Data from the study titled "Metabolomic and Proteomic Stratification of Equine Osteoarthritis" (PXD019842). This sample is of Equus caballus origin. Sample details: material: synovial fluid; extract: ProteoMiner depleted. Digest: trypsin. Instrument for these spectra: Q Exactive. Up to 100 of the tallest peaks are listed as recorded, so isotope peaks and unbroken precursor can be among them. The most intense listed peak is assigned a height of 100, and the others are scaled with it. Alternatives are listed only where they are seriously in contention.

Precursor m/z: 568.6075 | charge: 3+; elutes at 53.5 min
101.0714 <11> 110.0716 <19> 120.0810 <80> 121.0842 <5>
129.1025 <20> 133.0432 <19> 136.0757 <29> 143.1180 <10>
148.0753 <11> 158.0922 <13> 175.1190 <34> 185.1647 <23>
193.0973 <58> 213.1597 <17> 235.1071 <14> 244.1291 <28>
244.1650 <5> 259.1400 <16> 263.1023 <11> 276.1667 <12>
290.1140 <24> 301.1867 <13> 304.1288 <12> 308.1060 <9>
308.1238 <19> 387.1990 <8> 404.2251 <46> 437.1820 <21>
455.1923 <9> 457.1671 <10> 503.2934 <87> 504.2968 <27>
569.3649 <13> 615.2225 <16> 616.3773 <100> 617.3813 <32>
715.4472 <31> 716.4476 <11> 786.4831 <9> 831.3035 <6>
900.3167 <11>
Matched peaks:
- 175.1190: y1
- 276.1667: y2
- 404.2251: y3
- 503.2934: y4
- 616.3773: y5
- 715.4472: y6
- 786.4831: y7
- 308.1238: b2
- 455.1923: b3
- 615.2225: b4
- 831.3035: b6
- 158.0922: y1-NH3
- 259.1400: y2-NH3
- 387.1990: y3-NH3
- 290.1140: b2-H2O
- 437.1820: b3-H2O
- 900.3167: b7-H2O
- 193.0973: a1
- 185.1647: internal-VL-CO
- 213.1597: internal-VL
- 235.1071: internal-SF
- 308.1060: internal-FC[+57.0215]
- 101.0714: Imm-Q
- 120.0810: Imm-F
- 133.0432: Imm-C(cam)
- 136.0757: Imm-Y
- 121.0842: Imm-F M+1
- 504.2968: y4 M+1
- 617.3813: y5 M+1
- 716.4476: y6 M+1
Possible peptides: {"[+57.0215]-YSFC[+57.0215]TDSAVLVQTR": "fair"}
Observed mass: 1702.801 Da